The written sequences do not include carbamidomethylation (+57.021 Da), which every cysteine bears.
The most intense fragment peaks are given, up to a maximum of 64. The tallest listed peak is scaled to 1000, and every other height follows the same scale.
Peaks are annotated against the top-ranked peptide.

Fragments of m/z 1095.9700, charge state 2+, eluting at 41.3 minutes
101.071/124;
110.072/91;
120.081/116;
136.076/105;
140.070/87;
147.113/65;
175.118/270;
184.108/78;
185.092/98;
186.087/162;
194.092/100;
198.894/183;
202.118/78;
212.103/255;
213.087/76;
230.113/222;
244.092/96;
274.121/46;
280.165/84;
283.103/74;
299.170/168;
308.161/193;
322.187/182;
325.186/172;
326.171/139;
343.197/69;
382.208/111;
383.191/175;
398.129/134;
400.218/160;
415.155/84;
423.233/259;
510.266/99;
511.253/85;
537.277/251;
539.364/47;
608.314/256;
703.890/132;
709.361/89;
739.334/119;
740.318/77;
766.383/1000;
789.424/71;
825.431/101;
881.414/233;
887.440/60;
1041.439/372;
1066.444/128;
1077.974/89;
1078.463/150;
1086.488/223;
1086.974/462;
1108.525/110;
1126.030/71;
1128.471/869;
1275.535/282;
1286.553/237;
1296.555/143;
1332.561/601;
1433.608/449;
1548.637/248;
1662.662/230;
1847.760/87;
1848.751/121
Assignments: 175.118 -> y1, 322.187 -> y2, 423.233 -> y3, 537.277 -> y4, 608.314 -> y5, 709.361 -> y6, 766.383 -> y7, 881.414 -> y8, 1041.439 -> y9, 1128.471 -> y10, 1275.535 -> y11, 1332.561 -> y12, 1433.608 -> y13, 1548.637 -> y14, 1847.760 -> y17, 230.113 -> b2, 343.197 -> b3, 400.218 -> b4, 212.103 -> b2-18, 213.087 -> b2-17, 325.186 -> b3-18, 326.171 -> b3-17, 382.208 -> b4-18, 383.191 -> b4-17, 510.266 -> b5-18, 511.253 -> b5-17, 739.334 -> b7-18, 740.318 -> b7-17, 101.071 -> a1, 202.118 -> a2, 186.087 -> int. GQ, 299.170 -> int. LGQ, 415.155 -> int. GQND, 120.081 -> Imm-F, 1848.751 -> y17 13C
Candidates:
1. QTLGQNDTGFSCDGTANTFR as its M+1 isotope, probability 0.80
2. QTLGQN[Deamidated]DTGFSCDGTANTFR, probability 0.05
Protein match: BTB/POZ domain-containing protein 1 (BTBD1, Q9H0C5)
Protein positions: 389-408
Protein's organism: Homo sapiens
Precursor neutral mass: 2189.925 Da (M+1 peak)

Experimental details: Sample: Homo sapiens. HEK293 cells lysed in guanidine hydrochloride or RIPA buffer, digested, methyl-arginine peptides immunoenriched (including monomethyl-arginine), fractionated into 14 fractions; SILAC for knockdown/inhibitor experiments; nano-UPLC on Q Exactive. Sample details: strain: HEK293; material: cells; extract: total proteome; method: SILAC labelling; fraction: 06. Enzyme used for proteolysis: trypsin. Fragmentation | HCD.